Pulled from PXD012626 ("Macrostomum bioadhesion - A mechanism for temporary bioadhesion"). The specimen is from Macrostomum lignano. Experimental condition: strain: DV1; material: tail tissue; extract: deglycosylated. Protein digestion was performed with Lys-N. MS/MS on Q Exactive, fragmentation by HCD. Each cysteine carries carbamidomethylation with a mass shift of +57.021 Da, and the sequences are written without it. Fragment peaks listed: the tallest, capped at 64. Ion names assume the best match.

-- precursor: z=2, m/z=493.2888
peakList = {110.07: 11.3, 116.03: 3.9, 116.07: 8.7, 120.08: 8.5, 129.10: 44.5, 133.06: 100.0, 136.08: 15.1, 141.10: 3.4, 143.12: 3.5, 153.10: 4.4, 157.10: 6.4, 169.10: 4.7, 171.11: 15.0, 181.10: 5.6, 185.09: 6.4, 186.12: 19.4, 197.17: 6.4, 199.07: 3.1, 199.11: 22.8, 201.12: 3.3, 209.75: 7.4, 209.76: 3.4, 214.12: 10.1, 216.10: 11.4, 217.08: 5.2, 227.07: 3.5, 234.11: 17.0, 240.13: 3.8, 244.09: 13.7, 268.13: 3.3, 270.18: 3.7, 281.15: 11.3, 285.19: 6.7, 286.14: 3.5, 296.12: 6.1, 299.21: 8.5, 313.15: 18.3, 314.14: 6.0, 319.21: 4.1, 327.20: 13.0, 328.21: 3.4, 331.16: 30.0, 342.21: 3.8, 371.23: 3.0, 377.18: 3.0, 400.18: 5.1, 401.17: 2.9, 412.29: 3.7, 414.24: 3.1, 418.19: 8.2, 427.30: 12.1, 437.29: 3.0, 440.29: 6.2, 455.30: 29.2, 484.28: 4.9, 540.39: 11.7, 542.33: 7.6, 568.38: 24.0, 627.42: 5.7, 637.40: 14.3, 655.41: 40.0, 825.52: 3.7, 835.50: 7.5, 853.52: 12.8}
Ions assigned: 133.06 -> y1, 234.11 -> y2, 331.16 -> y3, 418.19 -> y4, 186.12 -> b2, 285.19 -> b3, 342.21 -> b4, 455.30 -> b5, 568.38 -> b6, 655.41 -> b7, 328.21 -> b7^2, 853.52 -> b9, 116.03 -> y1-17, 216.10 -> y2-18, 217.08 -> y2-17, 313.15 -> y3-18, 314.14 -> y3-17, 400.18 -> y4-18, 401.17 -> y4-17, 169.10 -> b2-17, 437.29 -> b5-18, 637.40 -> b7-18, 319.21 -> b7-18^2, 835.50 -> b9-18, 427.30 -> a5, 540.39 -> a6, 627.42 -> a7, 825.52 -> a9, 484.28 -> p-18^2, 129.10 -> int(GV-28), 143.12 -> int(GI-28), 157.10 -> int(GV), 171.11 -> int(GI), 181.10 -> int(PT-18), 185.09 -> int(SP), 199.11 -> int(PT), 201.12 -> int(IS), 214.12 -> int(GVG), 268.13 -> int(SPT-18), 270.18 -> int(VGI), 286.14 -> int(SPT), 327.20 -> int(GVGI), 371.23 -> int(GIIS)
Top candidate: KGVGIISPTN
How sure: high, 99%
Runners-up: none found
Calculated monoisotopic mass: 984.5604 Da | Precursor error: +2.7 ppm | Explained intensity: 80% | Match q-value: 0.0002